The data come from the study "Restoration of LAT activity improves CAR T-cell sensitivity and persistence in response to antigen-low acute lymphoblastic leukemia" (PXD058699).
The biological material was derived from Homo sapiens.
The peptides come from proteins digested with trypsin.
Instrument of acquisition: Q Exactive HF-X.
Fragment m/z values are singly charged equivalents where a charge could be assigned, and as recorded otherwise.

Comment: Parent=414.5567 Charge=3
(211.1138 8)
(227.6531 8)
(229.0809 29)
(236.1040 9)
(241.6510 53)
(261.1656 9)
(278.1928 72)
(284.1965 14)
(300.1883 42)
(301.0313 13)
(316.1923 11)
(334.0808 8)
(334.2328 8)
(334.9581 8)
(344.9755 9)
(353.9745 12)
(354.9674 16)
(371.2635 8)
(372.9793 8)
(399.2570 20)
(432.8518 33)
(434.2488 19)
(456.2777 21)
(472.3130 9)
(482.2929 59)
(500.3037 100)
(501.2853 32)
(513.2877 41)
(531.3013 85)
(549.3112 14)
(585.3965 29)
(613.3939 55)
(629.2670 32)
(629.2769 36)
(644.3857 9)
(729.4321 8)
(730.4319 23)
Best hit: R[Label:13C(6)]HVTLPSS[Phospho]PR[Label:13C(6)]
Match probability: 95%
Calculated mass: 1240.6480 Da
Cleavages seen: 5 of 9
Observed mass: 1240.648 Da
Interpreted peaks:
m/z 278.19: y2
m/z 629.28: y5
m/z 300.19: b2
m/z 399.26: b3
m/z 500.30: b4
m/z 613.39: b5
m/z 261.17: y2-NH3
m/z 434.25: y4-H3PO4
m/z 531.30: y5-H3PO4
m/z 644.39: y6-H3PO4
m/z 482.29: b4-H2O
m/z 241.65: b4-H2O++
m/z 371.26: a3
m/z 472.31: a4
m/z 585.40: a5